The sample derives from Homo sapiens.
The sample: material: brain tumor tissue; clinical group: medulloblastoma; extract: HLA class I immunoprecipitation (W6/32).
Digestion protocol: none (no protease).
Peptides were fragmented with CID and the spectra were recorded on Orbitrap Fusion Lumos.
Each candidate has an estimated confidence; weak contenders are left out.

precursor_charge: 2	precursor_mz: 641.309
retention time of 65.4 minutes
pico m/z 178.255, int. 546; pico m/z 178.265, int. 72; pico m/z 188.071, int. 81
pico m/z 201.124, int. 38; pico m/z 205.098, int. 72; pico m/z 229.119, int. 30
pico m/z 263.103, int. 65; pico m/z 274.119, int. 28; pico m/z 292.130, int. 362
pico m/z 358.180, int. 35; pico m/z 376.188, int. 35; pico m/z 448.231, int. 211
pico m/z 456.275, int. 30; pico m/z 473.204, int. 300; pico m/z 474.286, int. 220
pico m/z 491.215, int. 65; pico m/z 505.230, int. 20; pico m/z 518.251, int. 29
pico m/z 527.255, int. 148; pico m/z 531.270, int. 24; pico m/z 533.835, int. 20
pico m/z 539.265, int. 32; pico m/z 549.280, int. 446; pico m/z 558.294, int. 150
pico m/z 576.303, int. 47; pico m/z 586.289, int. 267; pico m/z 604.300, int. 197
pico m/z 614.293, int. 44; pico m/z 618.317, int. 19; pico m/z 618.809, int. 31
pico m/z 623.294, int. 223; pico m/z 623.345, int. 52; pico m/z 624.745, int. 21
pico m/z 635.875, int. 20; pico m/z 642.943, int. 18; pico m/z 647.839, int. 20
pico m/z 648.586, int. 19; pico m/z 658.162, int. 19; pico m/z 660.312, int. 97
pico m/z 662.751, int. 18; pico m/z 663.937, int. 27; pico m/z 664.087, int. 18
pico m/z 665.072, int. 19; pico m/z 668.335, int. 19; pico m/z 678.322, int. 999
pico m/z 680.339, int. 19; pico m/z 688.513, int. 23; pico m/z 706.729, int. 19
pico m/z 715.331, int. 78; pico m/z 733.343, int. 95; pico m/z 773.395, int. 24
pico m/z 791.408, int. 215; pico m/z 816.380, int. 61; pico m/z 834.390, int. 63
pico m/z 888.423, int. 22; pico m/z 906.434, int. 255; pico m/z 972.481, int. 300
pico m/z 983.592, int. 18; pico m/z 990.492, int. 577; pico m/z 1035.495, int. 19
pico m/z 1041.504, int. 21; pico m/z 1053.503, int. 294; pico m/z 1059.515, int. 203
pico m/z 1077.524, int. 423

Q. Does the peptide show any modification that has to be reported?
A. No, none.

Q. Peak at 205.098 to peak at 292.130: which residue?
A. The separation is 87.032, consistent with serine (S) at residue mass 87.032.

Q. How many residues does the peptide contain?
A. Residue count: 10.

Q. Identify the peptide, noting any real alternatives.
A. EVFDIETRSW
P(correct): 0.99

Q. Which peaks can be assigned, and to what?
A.
a2	201.12
y1	205.10
b2	229.12
internal-FD	263.10
y2-H2O	274.12
y2	292.13
b3-H2O	358.18
b3	376.19
y3	448.23
b4-H2O	473.20
b4	491.22
internal-FDIE	505.23
y8-H2O++	518.25
y8++	527.26
y4-H2O	531.27
b9++	539.27
y4	549.28
a5	576.30
b5-H2O	586.29
b5	604.30
y5-H2O	660.31
y5	678.32
b6-H2O	715.33
b6	733.34
y6-H2O	773.40
y6	791.41
b7-H2O	816.38
b7	834.39
y7-H2O	888.42
y7	906.43
b8-H2O	972.48
b8	990.49
y8-H2O	1035.50
y8	1053.50
b9-H2O	1059.52
b9	1077.52

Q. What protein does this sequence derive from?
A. Kelch domain-containing protein 8A (KLHDC8A, Q8IYD2), residues 193 to 202.

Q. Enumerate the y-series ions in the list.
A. y1, y2, y3, y4, y5, y6, y7 and y8.

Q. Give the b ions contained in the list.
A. b2, b3, b4, b5, b6, b7, b8 and b9.